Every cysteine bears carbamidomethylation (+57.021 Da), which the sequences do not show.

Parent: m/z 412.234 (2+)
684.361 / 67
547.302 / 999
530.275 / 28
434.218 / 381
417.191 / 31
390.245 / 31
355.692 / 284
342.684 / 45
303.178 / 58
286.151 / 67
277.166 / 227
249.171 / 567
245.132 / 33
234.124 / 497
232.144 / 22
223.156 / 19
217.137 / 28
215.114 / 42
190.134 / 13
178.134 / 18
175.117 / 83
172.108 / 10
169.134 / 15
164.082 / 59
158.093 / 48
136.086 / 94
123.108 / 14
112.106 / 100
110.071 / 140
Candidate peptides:
1. [Delta:H(2)C(2)]-LHIMAGR (fairly high, 90%)
Monoisotopic mass: 822.4534 Da | Intensity explained: 72% | Cleavages seen: 5 of 6 | Order taken from the database: A5-G6
Fragment matches: {"110.071": "imm(H)", "158.093": "y1-17", "175.117": "y1", "215.114": "y2-17", "217.137": "internal IM-28", "245.132": "internal IM", "249.171": "a2", "277.166": "b2", "286.151": "y3-17", "303.178": "y3", "342.684": "y6^2+", "390.245": "b3", "417.191": "y4-17", "434.218": "y4", "530.275": "y5-17", "547.302": "y5", "684.361": "y6"}

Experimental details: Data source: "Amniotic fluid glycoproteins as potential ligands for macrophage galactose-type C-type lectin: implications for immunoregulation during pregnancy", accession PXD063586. Sample from Homo sapiens. Experimental condition: material: amniotic fluid. The peptides come from proteins digested with trypsin. For these measurements the instrument was Orbitrap Exploris 480.